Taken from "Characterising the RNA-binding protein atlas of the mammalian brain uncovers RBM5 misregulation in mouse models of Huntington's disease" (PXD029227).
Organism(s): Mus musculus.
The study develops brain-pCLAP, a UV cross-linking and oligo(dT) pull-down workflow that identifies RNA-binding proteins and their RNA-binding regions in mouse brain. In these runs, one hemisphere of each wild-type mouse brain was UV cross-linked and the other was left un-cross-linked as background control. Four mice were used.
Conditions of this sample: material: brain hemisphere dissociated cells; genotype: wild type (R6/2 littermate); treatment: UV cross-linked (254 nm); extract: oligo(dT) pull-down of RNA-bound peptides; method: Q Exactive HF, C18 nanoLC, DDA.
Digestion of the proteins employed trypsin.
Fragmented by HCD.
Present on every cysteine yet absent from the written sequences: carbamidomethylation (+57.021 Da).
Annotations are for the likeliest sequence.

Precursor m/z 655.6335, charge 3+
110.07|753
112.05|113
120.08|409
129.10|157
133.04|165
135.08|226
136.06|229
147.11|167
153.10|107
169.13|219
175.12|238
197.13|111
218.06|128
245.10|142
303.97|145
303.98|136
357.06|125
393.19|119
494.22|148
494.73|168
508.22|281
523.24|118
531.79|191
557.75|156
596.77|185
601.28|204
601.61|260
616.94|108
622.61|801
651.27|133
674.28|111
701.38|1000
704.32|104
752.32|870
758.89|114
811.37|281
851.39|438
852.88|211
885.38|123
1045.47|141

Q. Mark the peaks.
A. 110.07 (immonium H); 120.08 (immonium F); 169.13 (a2); 175.12 (y1); 197.13 (b2); 245.10 (int(PM(ox))); 393.19 (y2); 494.73 (y7++); 523.24 (y8++); 557.75 (b10++); 596.77 (y9++); 622.61 (y15+++); 651.27 (y4); 674.28 (int(PM(ox)NTVD)); 752.32 (y5); 811.37 (y13++); 851.39 (y6); 1045.47 (y8)

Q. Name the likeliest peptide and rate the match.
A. VPM(ox)NTVDFGHVTEEW(diox)R - good, 90%